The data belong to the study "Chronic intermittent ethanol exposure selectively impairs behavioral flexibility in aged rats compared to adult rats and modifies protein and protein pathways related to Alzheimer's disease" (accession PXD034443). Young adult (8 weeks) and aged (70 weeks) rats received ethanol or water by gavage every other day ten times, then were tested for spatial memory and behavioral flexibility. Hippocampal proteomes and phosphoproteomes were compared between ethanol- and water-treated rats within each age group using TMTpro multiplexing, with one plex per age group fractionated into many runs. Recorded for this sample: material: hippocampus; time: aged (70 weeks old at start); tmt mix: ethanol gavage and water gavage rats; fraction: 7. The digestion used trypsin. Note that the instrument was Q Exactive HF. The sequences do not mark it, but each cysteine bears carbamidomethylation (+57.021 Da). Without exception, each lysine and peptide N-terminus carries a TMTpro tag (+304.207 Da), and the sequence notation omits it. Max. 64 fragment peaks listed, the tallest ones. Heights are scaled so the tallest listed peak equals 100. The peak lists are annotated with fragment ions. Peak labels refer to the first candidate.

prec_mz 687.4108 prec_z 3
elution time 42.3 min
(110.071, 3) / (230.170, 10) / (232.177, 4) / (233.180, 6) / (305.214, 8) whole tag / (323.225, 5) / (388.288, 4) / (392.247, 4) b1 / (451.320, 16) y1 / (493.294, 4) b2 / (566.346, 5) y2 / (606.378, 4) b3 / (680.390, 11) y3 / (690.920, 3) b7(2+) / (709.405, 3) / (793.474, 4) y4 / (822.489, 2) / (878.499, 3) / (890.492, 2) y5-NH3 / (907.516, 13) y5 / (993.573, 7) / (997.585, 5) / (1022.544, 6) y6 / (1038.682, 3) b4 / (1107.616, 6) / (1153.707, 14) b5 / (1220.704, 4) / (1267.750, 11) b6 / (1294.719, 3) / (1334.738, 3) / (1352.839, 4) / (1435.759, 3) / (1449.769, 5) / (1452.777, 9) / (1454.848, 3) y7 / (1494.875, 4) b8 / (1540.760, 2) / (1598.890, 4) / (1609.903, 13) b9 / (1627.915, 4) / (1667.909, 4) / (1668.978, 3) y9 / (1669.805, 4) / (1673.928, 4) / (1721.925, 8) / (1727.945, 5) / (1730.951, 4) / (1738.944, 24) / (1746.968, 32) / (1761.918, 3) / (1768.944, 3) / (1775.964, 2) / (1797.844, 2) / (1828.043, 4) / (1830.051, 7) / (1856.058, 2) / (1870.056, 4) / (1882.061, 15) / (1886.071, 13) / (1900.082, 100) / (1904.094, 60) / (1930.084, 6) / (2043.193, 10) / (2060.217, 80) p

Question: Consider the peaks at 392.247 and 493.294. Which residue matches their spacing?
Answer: Gap: 101.047 | Match: threonine (T) | Residue mass: 101.048

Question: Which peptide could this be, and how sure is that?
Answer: STIKDNINDK (0.99)

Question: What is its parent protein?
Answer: Similar to UV radiation resistance associated, isoform CRA_d (Uvrag, A6I6F4), residues 392 to 401.

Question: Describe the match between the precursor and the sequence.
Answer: m/z (calc) = 687.4104; error = +0.5 ppm.